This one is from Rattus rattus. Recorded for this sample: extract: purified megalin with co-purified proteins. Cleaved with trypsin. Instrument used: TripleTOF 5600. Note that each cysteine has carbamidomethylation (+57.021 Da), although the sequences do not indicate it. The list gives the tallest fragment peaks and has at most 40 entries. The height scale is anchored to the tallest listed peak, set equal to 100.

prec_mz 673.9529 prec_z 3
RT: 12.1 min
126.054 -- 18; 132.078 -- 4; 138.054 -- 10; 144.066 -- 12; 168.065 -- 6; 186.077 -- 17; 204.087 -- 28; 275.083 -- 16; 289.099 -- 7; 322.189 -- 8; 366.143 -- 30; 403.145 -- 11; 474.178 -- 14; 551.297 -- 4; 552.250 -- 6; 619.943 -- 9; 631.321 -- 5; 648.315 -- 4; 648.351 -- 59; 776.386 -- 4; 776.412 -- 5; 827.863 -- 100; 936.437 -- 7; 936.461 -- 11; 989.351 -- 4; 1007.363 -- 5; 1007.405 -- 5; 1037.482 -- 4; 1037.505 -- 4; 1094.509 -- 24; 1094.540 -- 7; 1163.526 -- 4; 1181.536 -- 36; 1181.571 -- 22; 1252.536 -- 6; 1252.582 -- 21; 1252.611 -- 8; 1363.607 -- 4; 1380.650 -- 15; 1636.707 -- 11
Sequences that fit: {"NCQASGTCQPTQFR with O-linked sugar of composition HexNAc1Hex1 (+365.132 Da) (unlocalised)": 0.90}
Measured neutral mass: 2018.837 Da
Fragment ions:
  138.054 ox HexNAc fragment
  144.066 ox HexNAc fragment
  168.065 ox HexNAc-2H2O
  186.077 ox HexNAc-H2O
  204.087 ox HexNAc
  275.083 b2
  289.099 int CQ
  322.189 y2
  366.143 ox HexHexNAc
  403.145 b3
  474.178 b4
  551.297 y4
  552.250 Y0^3+
  619.943 Y1^3+
  631.321 y5-NH3
  648.351 y5
  776.412 y6
  827.863 Y0^2+
  936.437 y7
  989.351 b9-H2O
  1007.363 b9
  1037.482 y8
  1094.509 y9
  1163.526 y10-H2O
  1181.536 y10
  1252.582 y11
  1363.607 y12-NH3
  1380.650 y12